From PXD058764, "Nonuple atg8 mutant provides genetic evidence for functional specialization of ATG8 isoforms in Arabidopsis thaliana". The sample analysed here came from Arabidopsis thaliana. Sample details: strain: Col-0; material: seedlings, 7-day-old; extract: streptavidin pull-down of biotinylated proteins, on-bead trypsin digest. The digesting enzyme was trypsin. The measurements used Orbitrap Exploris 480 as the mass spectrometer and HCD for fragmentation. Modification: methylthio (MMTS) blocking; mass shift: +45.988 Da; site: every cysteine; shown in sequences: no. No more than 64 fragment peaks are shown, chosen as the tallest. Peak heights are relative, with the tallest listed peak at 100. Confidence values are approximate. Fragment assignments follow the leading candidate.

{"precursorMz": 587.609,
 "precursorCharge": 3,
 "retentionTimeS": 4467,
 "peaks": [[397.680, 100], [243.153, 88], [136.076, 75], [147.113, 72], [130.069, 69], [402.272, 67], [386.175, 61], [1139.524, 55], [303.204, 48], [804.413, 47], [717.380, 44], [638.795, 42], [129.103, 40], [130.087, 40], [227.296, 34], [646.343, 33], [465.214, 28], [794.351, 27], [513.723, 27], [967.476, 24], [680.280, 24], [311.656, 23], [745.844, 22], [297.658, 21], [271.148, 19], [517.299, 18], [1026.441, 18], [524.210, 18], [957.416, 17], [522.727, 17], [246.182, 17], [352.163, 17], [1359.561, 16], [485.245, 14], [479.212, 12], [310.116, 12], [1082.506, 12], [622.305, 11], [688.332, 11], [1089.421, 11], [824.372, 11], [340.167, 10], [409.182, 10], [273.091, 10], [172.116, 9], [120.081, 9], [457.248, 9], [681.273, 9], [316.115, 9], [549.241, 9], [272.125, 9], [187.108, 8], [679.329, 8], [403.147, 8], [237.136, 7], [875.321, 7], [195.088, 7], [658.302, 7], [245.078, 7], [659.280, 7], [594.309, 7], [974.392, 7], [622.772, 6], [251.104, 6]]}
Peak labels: 147.11 is y1 | 246.18 is y2 | 303.20 is y3 | 402.27 is y4 | 517.30 is y5 | 646.34 is y6 | 717.38 is y7 | 804.41 is y8 | 967.48 is y9 | 1082.51 is y10 | 1139.52 is y11 | 638.80 is y12^2 | 688.33 is y13^2 | 745.84 is y14^2 | 271.15 is b2 | 386.18 is b3 | 485.25 is b4 | 622.31 is b5 | 311.66 is b5^2 | 679.33 is b6 | 340.17 is b6^2 | 794.35 is b7 | 397.68 is b7^2 | 957.42 is b8 | 479.21 is b8^2 | 522.73 is b9^2 | 622.77 is b11^2 | 1359.56 is b12 | 680.28 is b12^2 | 129.10 is y1-18 | 130.09 is y1-17 | 1026.44 is b9-18 | 513.72 is b9-18^2 | 549.24 is b10-18^2 | 243.15 is a2 | 457.25 is a4 | 594.31 is a5 | 195.09 is HG internal | 237.14 is VH internal | 245.08 is ED internal | 251.10 is YS internal | 272.13 is DVG internal | 310.12 is HGD internal | 316.12 is AED internal | 352.16 is DVH internal | 403.15 is SAED internal | 409.18 is DVHG internal | 136.08 is imm Y
Candidate: (+26)-LMDVHGDYSAEDVGVK - 60%
Measured neutral mass: 1759.805 Da